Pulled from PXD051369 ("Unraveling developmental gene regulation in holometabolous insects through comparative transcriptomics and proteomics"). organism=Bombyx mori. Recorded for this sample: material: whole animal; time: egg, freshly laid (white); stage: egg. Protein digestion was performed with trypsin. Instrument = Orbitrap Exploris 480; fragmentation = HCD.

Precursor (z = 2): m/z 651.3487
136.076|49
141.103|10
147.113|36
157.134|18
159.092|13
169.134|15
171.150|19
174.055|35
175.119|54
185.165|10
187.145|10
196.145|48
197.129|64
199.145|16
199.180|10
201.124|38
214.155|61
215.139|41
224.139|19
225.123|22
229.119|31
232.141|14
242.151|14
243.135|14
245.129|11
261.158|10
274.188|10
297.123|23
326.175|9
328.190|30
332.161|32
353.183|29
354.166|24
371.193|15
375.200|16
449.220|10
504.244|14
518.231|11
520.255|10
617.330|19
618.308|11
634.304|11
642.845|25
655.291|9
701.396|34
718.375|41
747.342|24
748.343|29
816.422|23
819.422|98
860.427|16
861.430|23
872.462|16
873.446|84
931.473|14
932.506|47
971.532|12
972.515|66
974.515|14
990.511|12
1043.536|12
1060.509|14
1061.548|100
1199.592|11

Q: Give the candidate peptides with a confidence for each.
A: LDVLINNAGMNK
Conf.: 0.99

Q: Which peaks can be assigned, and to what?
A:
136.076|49 ?
141.103|10 ?
147.113|36 y1
157.134|18 ?
159.092|13 ?
169.134|15 ?
171.150|19 ?
174.055|35 ?
175.119|54 ?
185.165|10 ?
187.145|10 ?
196.145|48 ?
197.129|64 ?
199.145|16 ?
199.180|10 ?
201.124|38 a2
214.155|61 ?
215.139|41 ?
224.139|19 ?
225.123|22 ?
229.119|31 b2
232.141|14 ?
242.151|14 ?
243.135|14 ?
245.129|11 ?
261.158|10 y2
274.188|10 ?
297.123|23 ?
326.175|9 ?
328.190|30 b3
332.161|32 ?
353.183|29 ?
354.166|24 ?
371.193|15 ?
375.200|16 ?
449.220|10 y4
504.244|14 ?
518.231|11 ?
520.255|10 y5
617.330|19 ?
618.308|11 ?
634.304|11 y6
642.845|25 prec-NH3^2
655.291|9 ?
701.396|34 ?
718.375|41 ?
747.342|24 ?
748.343|29 y7
816.422|23 ?
819.422|98 ?
860.427|16 ?
861.430|23 y8
872.462|16 ?
873.446|84 ?
931.473|14 ?
932.506|47 ?
971.532|12 ?
972.515|66 ?
974.515|14 y9
990.511|12 ?
1043.536|12 ?
1060.509|14 ?
1061.548|100 ?
1199.592|11 ?

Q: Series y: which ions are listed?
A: y1, y2, y4, y5, y6, y7, y8 and y9.